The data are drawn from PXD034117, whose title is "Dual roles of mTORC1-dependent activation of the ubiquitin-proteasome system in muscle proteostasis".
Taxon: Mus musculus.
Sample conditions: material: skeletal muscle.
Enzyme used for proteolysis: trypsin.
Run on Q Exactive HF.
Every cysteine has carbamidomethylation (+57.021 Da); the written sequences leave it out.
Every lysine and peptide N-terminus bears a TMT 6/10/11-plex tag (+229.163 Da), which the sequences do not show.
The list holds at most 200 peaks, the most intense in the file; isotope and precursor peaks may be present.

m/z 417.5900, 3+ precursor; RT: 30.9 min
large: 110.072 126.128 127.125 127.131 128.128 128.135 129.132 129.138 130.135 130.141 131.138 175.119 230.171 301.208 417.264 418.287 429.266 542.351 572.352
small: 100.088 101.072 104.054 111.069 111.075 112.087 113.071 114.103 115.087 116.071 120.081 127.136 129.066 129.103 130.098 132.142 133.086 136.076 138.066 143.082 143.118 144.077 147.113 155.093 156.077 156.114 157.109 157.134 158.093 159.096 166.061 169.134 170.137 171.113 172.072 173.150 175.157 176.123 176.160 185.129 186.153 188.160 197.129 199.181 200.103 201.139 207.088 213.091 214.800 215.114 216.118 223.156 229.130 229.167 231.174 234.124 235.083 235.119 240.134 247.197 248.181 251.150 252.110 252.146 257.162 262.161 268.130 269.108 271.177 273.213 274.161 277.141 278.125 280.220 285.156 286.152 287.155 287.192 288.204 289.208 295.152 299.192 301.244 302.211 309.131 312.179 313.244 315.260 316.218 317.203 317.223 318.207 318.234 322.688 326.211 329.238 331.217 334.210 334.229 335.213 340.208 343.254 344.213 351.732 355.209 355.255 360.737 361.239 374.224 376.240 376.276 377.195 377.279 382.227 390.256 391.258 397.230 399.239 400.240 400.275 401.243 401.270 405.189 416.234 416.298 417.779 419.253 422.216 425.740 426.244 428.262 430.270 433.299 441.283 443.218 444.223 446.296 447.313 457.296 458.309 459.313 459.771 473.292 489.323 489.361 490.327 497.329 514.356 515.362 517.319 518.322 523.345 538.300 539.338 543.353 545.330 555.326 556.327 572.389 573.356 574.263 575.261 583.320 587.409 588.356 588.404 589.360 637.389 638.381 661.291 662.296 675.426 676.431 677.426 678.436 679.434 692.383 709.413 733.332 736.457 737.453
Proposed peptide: AQIHNGILR
Match confidence: 99%
Mass error: +1.9 ppm | Intensity explained: 66% | Protein's organism: Mus musculus
Peak labels: 101.072 (imm Q) | 110.072 (imm H) | 111.075 (imm H iso1) | 112.087 (imm R-NH3) | 126.128 (reporter ion) | 127.125 (reporter ion) | 127.131 (reporter ion) | 127.136 (reporter ion) | 128.128 (reporter ion) | 128.135 (reporter ion) | 129.132 (reporter ion) | 129.138 (reporter ion) | 130.135 (reporter ion) | 130.141 (reporter ion) | 131.138 (reporter ion) | 132.142 (reporter ion iso1) | 143.118 (GI-CO internal) | 144.077 (NG-CO internal) | 157.109 (y1-H2O) | 158.093 (y1-NH3) | 159.096 (y1-NH3 iso1) | 171.113 (GI internal) | 172.072 (NG internal) | 175.119 (y1) | 176.123 (y1 iso1) | 223.156 (IH-CO internal) | 230.171 (whole tag) | 231.174 (whole tag iso1) | 251.150 (IH internal) | 252.110 (HN internal) | 271.177 (y2-NH3) | 273.213 (a1) | 285.156 (NGI internal) | 288.204 (y2) | 301.208 (b1) | 302.211 (b1 iso1) | 309.131 (HNG internal) | 340.208 (b4(2+)) | 355.209 (y6(2+)) | 397.230 (b5(2+)) | 401.270 (a2) | 422.216 (IHNG internal) | 425.740 (b6(2+)) | 426.244 (b6(2+) iso1) | 429.266 (b2) | 430.270 (b2 iso1) | 441.283 (y4-NH3) | 458.309 (y4) | 459.313 (y4 iso1) | 514.356 (a3) | 515.362 (a3 iso1) | 542.351 (b3) | 543.353 (b3 iso1) | 555.326 (y5-NH3) | 556.327 (y5-NH3 iso1) | 572.352 (y5) | 573.356 (y5 iso1) | 692.383 (y6-NH3) | 709.413 (y6)